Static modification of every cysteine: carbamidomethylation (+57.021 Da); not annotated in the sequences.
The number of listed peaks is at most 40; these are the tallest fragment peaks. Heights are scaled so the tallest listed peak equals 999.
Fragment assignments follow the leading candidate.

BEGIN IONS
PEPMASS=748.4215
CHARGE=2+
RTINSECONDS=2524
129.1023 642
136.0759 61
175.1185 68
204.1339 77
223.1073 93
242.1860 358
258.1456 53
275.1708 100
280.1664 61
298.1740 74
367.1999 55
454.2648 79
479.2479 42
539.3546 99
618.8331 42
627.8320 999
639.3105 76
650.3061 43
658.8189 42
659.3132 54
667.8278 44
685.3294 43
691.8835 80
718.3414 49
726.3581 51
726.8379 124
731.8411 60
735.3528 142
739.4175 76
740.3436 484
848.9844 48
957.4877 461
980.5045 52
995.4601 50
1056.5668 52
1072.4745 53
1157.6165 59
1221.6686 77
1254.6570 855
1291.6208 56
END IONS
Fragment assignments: 275.1708 is y2; 957.4877 is y8; 479.2479 is y8++; 1254.6570 is y11; 627.8320 is y11++; 691.8835 is y12++; 242.1860 is b2; 539.3546 is b5; 1221.6686 is b11; 129.1023 is y1-H2O; 258.1456 is y2-NH3; 618.8331 is y11-H2O++; 739.4175 is parent-H2O++; 280.1664 is int PTV-H2O; 298.1740 is int PTV
Matches: {"IKPTVPDEIIDQK": "99%"}
Modified residues: none
Formula: C67H114N16O22
Bond coverage: 4 of 12
Residues the ladder does not order: P3-V5, P6-D11, Q12-K13

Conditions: organism=Homo sapiens. Acquired with HCD fragmentation.